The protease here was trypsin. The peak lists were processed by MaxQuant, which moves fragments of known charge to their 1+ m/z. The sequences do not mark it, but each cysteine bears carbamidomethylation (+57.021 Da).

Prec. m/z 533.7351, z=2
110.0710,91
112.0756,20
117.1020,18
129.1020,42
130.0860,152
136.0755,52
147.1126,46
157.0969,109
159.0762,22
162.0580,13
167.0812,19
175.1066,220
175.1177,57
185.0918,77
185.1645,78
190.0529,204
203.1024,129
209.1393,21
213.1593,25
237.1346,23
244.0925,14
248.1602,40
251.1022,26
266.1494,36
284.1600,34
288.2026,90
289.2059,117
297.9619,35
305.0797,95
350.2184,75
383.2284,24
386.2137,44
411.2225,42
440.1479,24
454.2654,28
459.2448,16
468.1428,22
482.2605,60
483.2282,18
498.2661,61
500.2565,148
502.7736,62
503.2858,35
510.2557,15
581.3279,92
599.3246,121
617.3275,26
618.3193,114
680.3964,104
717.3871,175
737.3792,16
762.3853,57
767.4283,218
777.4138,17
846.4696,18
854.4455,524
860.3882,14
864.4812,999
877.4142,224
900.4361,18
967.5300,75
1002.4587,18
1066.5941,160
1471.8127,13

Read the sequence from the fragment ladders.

The precursor's neutral mass is 1065.456 Da, given m/z 533.7351 and charge 2+.

y-ion ladder, read starting at the C-terminus, from H2O plus a proton (19.018):
y1 175.1177: +156.0999 = R
y ion 386.2137: +211.0960 = a gap consistent with N + P
y ion 500.2565: +114.0428 = N
y ion 599.3246: +99.0681 = V
y ion 762.3853: +163.0607 = Y
y ion 877.4142: +115.0289 = D
From the end of the y ladder to the whole peptide (MH+): 189.05 = M(+15.99) with the terminal +42.01

The b series goes from the N-terminus, and its starting value is a proton (1.007):
b1 190.0529: +189.0456 = M(+15.99) with the terminal +42.01
b2 305.0797: +115.0268 = D
b3 468.1428: +163.0631 = Y

What the steps support is [Acetyl]-M[Oxidation]DYVN[211.0960]R; they leave the rest open.

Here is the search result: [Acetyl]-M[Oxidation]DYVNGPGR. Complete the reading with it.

- GPG: calculated 211.096, observed 211.0960
Calculated mass 1065.455 Da; observed 1065.456 Da.

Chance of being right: 0.99
Assigned peaks: y1 175.1177 | y4 386.2137 | y5 500.2565 | y6 599.3246 | y7 762.3853 | y8 877.4142 | b1 190.0529 | b2 305.0797 | b3 468.1428 | y5-NH3 483.2282 | y8-NH3 860.3882 | a1 162.0580 | a3 440.1479 | imm Y 136.0755